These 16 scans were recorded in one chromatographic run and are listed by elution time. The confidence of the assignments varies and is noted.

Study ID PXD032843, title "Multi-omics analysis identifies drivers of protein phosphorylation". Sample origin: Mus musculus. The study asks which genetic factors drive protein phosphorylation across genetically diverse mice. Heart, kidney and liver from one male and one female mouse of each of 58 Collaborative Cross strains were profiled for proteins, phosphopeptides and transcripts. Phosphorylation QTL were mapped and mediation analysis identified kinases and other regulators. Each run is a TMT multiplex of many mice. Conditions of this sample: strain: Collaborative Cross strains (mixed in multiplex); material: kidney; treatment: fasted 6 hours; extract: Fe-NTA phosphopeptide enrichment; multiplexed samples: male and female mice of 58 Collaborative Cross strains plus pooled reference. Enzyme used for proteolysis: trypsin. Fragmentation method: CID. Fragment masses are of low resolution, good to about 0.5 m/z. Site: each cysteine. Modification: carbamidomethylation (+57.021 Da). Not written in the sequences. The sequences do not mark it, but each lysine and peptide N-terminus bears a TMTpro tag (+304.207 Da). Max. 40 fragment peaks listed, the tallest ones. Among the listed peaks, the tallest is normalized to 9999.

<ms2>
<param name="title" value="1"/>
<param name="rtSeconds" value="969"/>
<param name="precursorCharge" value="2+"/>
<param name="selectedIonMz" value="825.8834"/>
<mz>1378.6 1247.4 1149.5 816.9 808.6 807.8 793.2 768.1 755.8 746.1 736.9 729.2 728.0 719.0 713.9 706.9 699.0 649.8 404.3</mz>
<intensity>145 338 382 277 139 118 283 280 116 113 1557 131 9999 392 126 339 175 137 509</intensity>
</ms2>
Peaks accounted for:
  404.3 b1+
  1149.5 y9-H3PO4+
  1247.4 y9+
  816.9 parent-H2O++
  1378.6 b9-H3PO4+
Shortlist:
1. VPS(+79.97)RQS(+79.97)LEDR	high, 90%
Protein: Tight junction protein ZO-3 (Tjp3, Q9QXY1)
Organism: Mus musculus

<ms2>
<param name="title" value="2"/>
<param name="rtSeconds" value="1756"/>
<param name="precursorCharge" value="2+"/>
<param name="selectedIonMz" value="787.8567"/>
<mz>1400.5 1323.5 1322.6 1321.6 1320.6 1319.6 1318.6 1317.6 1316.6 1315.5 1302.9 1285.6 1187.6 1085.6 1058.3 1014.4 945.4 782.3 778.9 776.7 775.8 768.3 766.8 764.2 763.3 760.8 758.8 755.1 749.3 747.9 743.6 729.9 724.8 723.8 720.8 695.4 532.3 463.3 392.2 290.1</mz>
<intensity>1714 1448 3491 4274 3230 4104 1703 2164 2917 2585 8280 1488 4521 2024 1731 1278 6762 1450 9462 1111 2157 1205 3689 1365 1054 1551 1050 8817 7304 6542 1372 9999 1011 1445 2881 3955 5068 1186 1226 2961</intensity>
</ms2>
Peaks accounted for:
  778.9 parent-H2O++
  945.4 b6-H3PO4+
  532.3 y4+
  1187.6 b8-H3PO4+
  695.4 y5+
  290.1 y2+
  1085.6 y9-H3PO4+
  1058.3 b7-H3PO4+
  1400.5 b9+
  1285.6 b8+
  782.3 b5-H3PO4+
  764.2 y6-H3PO4+
  1014.4 y8-H3PO4+
  392.2 b1+
  463.3 b2+
Shortlist:
1. SASYS(+79.97)YLEDR	low, 50%
2. SAS(+79.97)YSYLEDR	low, 45%
Protein: Protein phosphatase 1 regulatory subunit 12A (Ppp1r12a, Q9DBR7)
Organism: Mus musculus

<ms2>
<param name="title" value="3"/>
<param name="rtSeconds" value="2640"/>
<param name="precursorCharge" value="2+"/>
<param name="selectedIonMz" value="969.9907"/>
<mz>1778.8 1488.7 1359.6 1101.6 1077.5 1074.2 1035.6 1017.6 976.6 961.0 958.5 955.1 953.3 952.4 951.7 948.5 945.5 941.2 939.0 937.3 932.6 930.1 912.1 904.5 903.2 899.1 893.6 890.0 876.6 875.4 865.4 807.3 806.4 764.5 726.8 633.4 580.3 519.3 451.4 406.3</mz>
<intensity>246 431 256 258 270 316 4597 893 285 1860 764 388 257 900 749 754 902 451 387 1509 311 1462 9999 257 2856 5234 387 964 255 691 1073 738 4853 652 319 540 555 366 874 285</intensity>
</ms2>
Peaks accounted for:
  806.4 y4+
  1035.6 b7-H3PO4+
  961.0 parent-H2O++
  865.4 b5+
  451.4 y1+
  948.5 b6-H2O+
  807.3 y4+ isotope
  875.4 y5-H3PO4+
  764.5 b4+
  580.3 y2+
  633.4 b3+
  1488.7 b10+
  519.3 b2+
  406.3 b1+
  976.6 y6-H3PO4+
  1077.5 y7-H3PO4+
  1359.6 b9+
Shortlist:
1. TLNMTTS(+79.97)PEEK	low, 50%
2. TLNMTT(+79.97)SPEEK	low, 45%
Protein: GMP synthase [glutamine-hydrolyzing] (Gmps, Q3THK7)
Organism: Mus musculus

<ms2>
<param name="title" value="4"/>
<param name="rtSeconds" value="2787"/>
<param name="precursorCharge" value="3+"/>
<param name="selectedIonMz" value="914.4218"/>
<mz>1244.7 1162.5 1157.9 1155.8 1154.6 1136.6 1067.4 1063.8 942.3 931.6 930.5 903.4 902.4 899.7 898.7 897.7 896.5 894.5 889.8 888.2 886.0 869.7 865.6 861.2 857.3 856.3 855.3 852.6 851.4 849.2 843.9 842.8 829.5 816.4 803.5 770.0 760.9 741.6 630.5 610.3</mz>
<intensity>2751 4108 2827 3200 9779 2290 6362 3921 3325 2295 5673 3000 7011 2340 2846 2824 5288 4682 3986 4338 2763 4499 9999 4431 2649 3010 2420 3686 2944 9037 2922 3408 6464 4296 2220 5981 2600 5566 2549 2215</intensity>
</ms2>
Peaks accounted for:
  1154.6 y11+
  829.5 y8+
  1067.4 y10+
  770.0 y15++
  930.5 y9+
  741.6 y14++
  1162.5 b9-H3PO4+
  1155.8 y11+ isotope
  851.4 y16++
  1157.9 b19++ or b20-H3PO4++
  886.0 y17-H3PO4++
  760.9 y15-H2O++
  855.3 b6-H2O+
  931.6 y9+ isotope
  1136.6 y11-H2O+
Shortlist:
1. SGSSSYS(+79.97)YGPMVSHTSVTNVGPR	very low, 25%
2. SGSS(+79.97)SYSYGPMVSHTSVTNVGPR	very low, 20%
3. SGS(+79.97)SSYSYGPMVSHTSVTNVGPR	very low, 20%
4. SGSSS(+79.97)YSYGPMVSHTSVTNVGPR	very low, 15%

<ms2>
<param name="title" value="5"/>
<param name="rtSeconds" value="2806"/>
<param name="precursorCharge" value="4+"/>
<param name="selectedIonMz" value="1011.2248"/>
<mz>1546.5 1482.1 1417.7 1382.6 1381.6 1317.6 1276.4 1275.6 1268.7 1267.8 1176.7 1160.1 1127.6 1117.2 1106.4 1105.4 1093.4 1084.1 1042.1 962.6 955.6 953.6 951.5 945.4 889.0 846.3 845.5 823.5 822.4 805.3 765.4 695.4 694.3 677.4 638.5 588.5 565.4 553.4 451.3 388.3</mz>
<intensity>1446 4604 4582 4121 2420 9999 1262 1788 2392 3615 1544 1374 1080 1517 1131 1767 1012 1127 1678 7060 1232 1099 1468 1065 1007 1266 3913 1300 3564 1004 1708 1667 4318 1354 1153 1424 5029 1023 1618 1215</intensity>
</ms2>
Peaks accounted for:
  565.4 y2+
  1482.1 b21++
  694.3 y3+
  1267.8 b17++
  822.4 y5+
  1381.6 b19++
  1275.6 b9+
  1105.4 b7+
  765.4 y4+
  695.4 y3+ isotope
  451.3 y1+
  1176.7 b8+
  951.5 y6+
  1546.5 b22++
  677.4 y3-NH3+
  823.5 y5+ isotope
  638.5 b9++
  1106.4 b7+ isotope
  1084.1 y14-NH3++ or y14-H2O++
  945.4 b15-H3PO4++
  553.4 b7++
  805.3 y5-NH3+
Shortlist:
1. EEGEQEVAVDEGS(+79.97)DENKVEAEEEGAENK	high, 90%
Protein: High mobility group nucleosome-binding domain-containing protein 5 (Hmgn5, Q9JL35)
Organism: Mus musculus

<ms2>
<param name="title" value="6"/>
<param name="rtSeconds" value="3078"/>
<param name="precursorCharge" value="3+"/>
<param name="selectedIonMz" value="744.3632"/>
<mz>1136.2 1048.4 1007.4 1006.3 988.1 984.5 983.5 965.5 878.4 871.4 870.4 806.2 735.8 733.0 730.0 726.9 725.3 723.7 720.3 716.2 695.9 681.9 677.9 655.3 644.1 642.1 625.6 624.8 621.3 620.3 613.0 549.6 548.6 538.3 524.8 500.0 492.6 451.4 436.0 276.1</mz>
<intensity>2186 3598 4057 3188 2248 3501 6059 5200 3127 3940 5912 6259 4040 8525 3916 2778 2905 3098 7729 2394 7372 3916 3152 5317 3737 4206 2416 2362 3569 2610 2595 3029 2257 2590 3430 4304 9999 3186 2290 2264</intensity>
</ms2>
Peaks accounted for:
  806.2 b12++
  983.5 b6+
  965.5 b6-H2O+
  642.1 b9++
  621.3 y5+
  984.5 b6+ isotope
  1006.3 y9+
  878.4 y7+
  624.8 y11++
  436.0 b5++
  276.1 y2+
Shortlist:
1. TST(+79.97)PVILEGAQEETDTR	low, 60%
2. TS(+79.97)TPVILEGAQEETDTR	very low, 25%
Protein: Biorientation of chromosomes in cell division protein 1-like 1 (Bod1l, E9Q6J5)
Organism: Mus musculus

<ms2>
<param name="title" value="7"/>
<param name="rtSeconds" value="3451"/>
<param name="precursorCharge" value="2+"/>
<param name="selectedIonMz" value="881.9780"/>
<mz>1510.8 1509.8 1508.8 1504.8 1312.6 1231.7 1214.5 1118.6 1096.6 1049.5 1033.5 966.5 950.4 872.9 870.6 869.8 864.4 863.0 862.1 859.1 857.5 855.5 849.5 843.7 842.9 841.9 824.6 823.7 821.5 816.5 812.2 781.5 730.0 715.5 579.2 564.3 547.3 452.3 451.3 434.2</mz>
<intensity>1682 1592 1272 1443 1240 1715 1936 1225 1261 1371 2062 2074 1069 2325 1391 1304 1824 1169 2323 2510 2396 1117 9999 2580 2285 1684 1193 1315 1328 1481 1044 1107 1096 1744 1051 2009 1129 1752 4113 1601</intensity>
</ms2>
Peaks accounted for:
  451.3 y1+
  872.9 parent-H2O++
  564.3 y2+
  1214.5 b8-H3PO4+
  1231.7 y8-H3PO4+
  434.2 b1+
  1049.5 y6+
  821.5 y4+
  1312.6 b8+
  1118.6 y7-H3PO4+
  547.3 b2+
  950.4 y5+
Shortlist:
1. ELS(+79.97)VEEQIK	very high, 99%
Protein: LIM domain and actin-binding protein 1 (Lima1, Q9ERG0)
Organism: Mus musculus

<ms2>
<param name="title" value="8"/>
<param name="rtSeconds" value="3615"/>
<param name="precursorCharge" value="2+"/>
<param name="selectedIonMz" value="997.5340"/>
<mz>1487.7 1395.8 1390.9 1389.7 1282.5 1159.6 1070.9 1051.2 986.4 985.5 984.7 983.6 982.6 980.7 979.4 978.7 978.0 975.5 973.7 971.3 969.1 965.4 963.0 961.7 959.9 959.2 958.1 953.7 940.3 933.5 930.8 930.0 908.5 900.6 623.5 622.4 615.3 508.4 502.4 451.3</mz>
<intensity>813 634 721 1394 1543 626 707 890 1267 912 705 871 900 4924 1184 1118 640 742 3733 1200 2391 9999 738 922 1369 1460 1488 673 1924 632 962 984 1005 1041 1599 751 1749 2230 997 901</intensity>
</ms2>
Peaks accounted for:
  508.4 y2+
  615.3 b4-H3PO4+
  502.4 b3-H3PO4+
  451.3 y1+
  622.4 y3+
Shortlist:
1. AGS(+79.97)LPNYATINGK	high, 85%
2. AGSLPNYAT(+79.97)INGK	very low, 5%
Protein: Tensin-1 (Tns1, E9Q0S6)
Organism: Mus musculus

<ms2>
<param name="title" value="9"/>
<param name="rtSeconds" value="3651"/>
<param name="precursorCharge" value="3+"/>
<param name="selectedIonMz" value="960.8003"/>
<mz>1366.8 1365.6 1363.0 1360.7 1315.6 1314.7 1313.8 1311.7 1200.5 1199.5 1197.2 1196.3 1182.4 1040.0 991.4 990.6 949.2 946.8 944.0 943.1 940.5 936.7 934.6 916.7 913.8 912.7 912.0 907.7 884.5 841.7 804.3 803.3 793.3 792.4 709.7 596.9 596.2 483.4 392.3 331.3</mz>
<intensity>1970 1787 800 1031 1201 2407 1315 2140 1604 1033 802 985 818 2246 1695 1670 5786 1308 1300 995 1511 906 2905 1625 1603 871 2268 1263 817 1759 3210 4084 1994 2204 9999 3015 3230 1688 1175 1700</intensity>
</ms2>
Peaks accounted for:
  709.7 y12++
  803.3 b4+
  596.2 y10++ or y16-H3PO4+++
  1040.0 y18++
  1365.6 b10-H3PO4+
  841.7 y14++
  331.3 y2+
  991.4 y17++
  483.4 y8++
  392.3 b1+
  1199.5 b8+
  1196.3 y21-H3PO4++ or y20++
Shortlist:
1. SPWQPPTTPS(+79.97)PEPEPVPEPDRR	high, 90%
Protein: Protein-glutamine gamma-glutamyltransferase K (Tgm1, A0A0R4J293)
Organism: Mus musculus

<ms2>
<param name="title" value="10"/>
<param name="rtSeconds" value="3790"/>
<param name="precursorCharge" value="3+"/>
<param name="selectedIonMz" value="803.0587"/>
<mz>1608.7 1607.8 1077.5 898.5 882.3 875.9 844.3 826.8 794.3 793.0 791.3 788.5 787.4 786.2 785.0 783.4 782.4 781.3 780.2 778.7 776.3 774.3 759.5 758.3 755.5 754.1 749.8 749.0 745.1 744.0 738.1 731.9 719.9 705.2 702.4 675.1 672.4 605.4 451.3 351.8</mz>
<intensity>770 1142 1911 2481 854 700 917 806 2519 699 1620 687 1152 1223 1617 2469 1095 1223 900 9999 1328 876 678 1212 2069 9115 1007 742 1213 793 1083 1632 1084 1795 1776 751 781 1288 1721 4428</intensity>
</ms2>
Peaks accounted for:
  754.1 b11-H3PO4++
  351.8 y4++
  898.5 b5+
  755.5 y11++
  702.4 y4+
  451.3 y1+
  605.4 y3+
  1607.8 b12-H3PO4+
  844.3 b12-H2O++
  1608.7 b12-H3PO4+ isotope
  675.1 b9-H2O++
Shortlist:
1. TDS(+79.97)PLPLEEAS(+79.97)TPPGK	low, 55%
2. TDS(+79.97)PLPLEEAST(+79.97)PPGK	very low, 30%
Protein: Transmembrane protein 115 (Tmem115, Q9WUH1)
Organism: Mus musculus

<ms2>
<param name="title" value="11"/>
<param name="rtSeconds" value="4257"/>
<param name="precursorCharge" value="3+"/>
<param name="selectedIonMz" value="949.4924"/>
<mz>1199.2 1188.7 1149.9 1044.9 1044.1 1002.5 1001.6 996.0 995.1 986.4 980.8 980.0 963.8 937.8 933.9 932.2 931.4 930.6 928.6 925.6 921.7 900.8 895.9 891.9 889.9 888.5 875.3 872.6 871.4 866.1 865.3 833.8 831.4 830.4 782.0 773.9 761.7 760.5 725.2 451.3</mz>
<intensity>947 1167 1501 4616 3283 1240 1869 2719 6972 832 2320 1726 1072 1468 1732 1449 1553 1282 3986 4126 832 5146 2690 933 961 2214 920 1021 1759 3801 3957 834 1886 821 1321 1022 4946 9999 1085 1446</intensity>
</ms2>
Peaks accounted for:
  760.5 y4+
  995.1 b17-H3PO4++
  1044.1 b17++
  888.5 y5+
  1001.6 y6+
  871.4 y5-NH3+
  980.0 b16++
  1149.9 b20-H3PO4++
  451.3 y1+
  1002.5 y6+ isotope
  725.2 b12-H3PO4++
  773.9 b12++
  872.6 y5-NH3+ isotope
  830.4 b13++
Shortlist:
1. STSSAM(+15.99)GGS(+79.97)HQDLSVIQPIVK	low, 40%
2. STS(+79.97)SAM(+15.99)GGSHQDLSVIQPIVK	very low, 15%
3. STSS(+79.97)AM(+15.99)GGSHQDLSVIQPIVK	very low, 15%
4. STSSAM(+15.99)GGSHQDLS(+79.97)VIQPIVK	very low, 10%

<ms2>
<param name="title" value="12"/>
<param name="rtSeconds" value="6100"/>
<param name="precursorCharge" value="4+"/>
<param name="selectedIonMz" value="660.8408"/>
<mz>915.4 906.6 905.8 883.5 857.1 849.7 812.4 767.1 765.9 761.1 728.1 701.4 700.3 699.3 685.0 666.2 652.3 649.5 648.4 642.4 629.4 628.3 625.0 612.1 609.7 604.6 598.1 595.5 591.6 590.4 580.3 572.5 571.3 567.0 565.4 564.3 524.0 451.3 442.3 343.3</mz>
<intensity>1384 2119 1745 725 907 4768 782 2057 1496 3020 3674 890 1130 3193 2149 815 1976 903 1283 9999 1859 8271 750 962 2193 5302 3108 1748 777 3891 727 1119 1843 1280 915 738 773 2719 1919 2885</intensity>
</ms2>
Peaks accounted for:
  628.3 y6+
  590.4 b3+
  728.1 y14++
  699.3 y7+
  343.3 y3+
  442.3 y4+
  629.4 y6+ isotope
  571.3 y5+
  700.3 y7+ isotope
  812.4 y8+
  591.6 b3+ isotope
  883.5 y17++
Shortlist:
1. TALPTSGS(+79.97)STGELELLAGEVPAR	very low, 25%
2. TALPTSGSS(+79.97)TGELELLAGEVPAR	very low, 25%
3. TALPTS(+79.97)GSSTGELELLAGEVPAR	very low, 20%
4. TALPTSGSST(+79.97)GELELLAGEVPAR	very low, 10%

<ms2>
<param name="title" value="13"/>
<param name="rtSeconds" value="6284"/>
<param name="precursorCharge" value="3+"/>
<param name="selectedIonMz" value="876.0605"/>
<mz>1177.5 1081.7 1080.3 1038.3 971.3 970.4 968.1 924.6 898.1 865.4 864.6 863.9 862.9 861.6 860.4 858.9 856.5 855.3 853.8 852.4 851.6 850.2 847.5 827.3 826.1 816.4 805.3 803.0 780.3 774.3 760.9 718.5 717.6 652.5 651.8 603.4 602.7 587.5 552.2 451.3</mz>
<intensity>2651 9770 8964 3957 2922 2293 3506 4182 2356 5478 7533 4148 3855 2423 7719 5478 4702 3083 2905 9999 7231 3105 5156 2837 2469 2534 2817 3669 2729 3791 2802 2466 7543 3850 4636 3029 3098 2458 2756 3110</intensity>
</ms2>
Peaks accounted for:
  1080.3 y9+
  717.6 b10++
  847.5 b6-H3PO4+
  1038.3 b16++
  774.3 b11++
  552.2 y4+
  780.3 y6+
  1177.5 b19-H3PO4++
  587.5 b8++
Shortlist:
1. SMS(+79.97)APSDLEMIGNEDLEFTR	low, 45%
2. S(+79.97)MSAPSDLEMIGNEDLEFTR	very low, 25%
3. SMSAPS(+79.97)DLEMIGNEDLEFTR	very low, 20%
Protein: HECT domain E3 ubiquitin protein ligase 4 (Hectd4, E9Q2E4)
Organism: Mus musculus

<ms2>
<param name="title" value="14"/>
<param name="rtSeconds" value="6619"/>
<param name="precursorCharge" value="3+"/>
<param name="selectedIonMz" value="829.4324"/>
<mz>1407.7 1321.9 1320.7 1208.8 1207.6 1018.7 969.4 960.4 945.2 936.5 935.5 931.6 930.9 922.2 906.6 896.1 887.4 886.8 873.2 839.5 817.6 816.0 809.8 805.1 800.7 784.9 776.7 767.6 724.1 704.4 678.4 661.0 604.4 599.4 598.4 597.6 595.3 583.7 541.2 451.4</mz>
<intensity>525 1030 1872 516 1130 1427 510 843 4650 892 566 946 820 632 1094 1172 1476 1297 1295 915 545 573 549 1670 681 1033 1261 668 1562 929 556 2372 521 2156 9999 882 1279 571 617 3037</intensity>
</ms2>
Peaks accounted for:
  598.4 y2+
  945.2 b15++
  451.4 y1+
  661.0 b9++
  599.4 y2+ isotope
  1320.7 b9+
  724.1 b11-H2O++
  1018.7 b16++
  595.3 b8-H2O++
  776.7 b12++
  896.1 b15-H3PO4++ or y14-H2O++
  1207.6 b8+
  704.4 b10++
  960.4 y15-H2O++
  767.6 b12-H2O++
  583.7 y8++
  935.5 y5+
  678.4 b3+
  1407.7 b10+
  604.4 b8++
  1208.8 b8+ isotope
Shortlist:
1. MLENQSSLLSGSS(+79.97)GIFK	moderate, 70%
2. MLENQSSLLSGS(+79.97)SGIFK	very low, 25%
Protein: Monocarboxylate transporter 10 (Slc16a10, Q3U9N9)
Organism: Mus musculus

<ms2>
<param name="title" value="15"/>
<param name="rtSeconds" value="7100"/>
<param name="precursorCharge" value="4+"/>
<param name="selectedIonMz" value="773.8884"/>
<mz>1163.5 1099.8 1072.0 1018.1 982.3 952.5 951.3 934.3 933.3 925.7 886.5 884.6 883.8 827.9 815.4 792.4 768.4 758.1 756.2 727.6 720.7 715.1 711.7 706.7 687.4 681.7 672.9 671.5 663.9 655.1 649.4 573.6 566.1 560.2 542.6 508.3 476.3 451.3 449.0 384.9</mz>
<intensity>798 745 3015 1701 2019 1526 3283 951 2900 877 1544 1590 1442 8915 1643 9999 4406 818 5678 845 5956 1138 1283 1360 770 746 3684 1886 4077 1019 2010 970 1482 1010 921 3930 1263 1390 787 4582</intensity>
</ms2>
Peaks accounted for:
  792.4 y11++
  827.9 y12++
  756.2 b10++
  384.9 y4++
  768.4 y4+
  663.9 b8++
  508.3 y2+
  951.3 b5+
  1072.0 y16++
  933.3 b5-H2O+ or b14-H3PO4++
  982.3 b14++
  671.5 y3+ or b9-H3PO4++
  952.5 b5+ isotope
  566.1 y7++
  883.8 y13++
  451.3 y1+
  706.7 b10-H3PO4++
  925.7 b13++
  1163.5 b7+
  449.0 y5++
Shortlist:
1. TFCGT(+79.97)PDYIAPEIIAYQPYGK	low, 60%
2. T(+79.97)FCGTPDYIAPEIIAYQPYGK	very low, 35%

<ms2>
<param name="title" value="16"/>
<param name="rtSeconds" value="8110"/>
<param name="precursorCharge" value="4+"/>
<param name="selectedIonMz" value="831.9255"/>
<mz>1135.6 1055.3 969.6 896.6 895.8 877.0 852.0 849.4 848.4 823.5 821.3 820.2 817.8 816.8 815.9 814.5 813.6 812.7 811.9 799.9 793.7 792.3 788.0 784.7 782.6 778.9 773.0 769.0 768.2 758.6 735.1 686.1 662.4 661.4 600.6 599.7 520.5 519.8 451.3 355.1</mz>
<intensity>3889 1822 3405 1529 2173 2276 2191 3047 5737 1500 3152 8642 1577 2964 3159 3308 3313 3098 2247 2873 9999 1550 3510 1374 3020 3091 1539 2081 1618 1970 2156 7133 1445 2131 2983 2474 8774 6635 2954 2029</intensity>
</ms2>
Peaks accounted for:
  519.8 y6++
  848.4 b5+
  849.4 b5+ isotope
  451.3 y1+
  811.9 b13++
  852.0 y12++
  895.8 y13++
  661.4 y3+
  1055.3 y16++
  768.2 b12++
Shortlist:
1. SDVEIPATVTAFSFEDDSAPLS(+79.97)PLK	high, 85%
Protein: Gamma-adducin (Add3, Q9QYB5)
Organism: Mus musculus